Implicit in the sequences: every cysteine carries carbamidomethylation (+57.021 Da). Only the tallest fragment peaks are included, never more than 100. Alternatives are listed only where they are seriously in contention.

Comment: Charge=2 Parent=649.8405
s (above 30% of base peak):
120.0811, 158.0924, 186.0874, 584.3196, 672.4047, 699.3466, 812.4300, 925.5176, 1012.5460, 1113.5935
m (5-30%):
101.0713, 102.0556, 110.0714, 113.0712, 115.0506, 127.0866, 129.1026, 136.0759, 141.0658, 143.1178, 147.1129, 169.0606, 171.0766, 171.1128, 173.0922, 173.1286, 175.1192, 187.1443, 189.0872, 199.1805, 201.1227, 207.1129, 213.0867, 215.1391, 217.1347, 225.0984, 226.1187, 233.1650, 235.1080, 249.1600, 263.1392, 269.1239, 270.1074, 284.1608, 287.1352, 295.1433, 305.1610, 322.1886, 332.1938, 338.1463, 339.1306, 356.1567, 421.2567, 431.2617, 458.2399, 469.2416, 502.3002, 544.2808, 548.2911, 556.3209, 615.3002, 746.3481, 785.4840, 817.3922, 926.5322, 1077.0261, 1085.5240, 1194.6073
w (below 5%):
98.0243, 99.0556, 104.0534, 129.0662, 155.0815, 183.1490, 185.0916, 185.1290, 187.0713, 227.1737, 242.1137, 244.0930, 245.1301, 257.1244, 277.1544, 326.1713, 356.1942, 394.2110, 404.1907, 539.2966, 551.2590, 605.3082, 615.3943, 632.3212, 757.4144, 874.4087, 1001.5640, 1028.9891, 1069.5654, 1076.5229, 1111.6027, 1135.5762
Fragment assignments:
* 175.1192 = y1 +R
* 322.1886 = y2 +F
* 421.2567 = y3 +V
* 584.3196 = y4 +Y
* 699.3466 = y5 +D
* 812.4300 = y6 +L
* 925.5176 = y7 +I
* 1012.5460 = y8 +S
* 1113.5935 = y9 +T
* 186.0874 = b2 +NA
* 287.1352 = b3 +T
* 305.1610 = y2-17
* 548.2911 = y9-18^2+
* 169.0606 = b2-17
* 269.1239 = b3-18
* 270.1074 = b3-17
* 356.1567 = b4-18
* 469.2416 = b5-18
* 158.0924 = a2
* 155.0815 = int. AT-18
* 171.0766 = int. TS-18
* 173.0922 = int. AT
* 173.1286 = int. SI-28
* 189.0872 = int. TS
* 199.1805 = int. IL-28
* 201.1227 = int. SI
* 227.1737 = int. IL
* 263.1392 = int. YV
* 120.0811 = Imm-F
* 136.0759 = Imm-Y
Ranked matches:
  NATSILDYVFR	almost certain
Modified residues: none
Intensity explained: 63%
Cleavages seen: 9 of 10
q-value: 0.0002

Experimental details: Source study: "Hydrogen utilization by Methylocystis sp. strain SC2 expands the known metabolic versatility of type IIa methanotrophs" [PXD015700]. Sample organism: Methylocystis hydrogenophila. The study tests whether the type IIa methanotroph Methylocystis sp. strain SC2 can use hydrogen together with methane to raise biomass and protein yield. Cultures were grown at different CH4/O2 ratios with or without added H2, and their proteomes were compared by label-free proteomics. Conditions of this sample: strain: SC2; material: cells. Protease used: trypsin. The spectra were recorded on Q Exactive.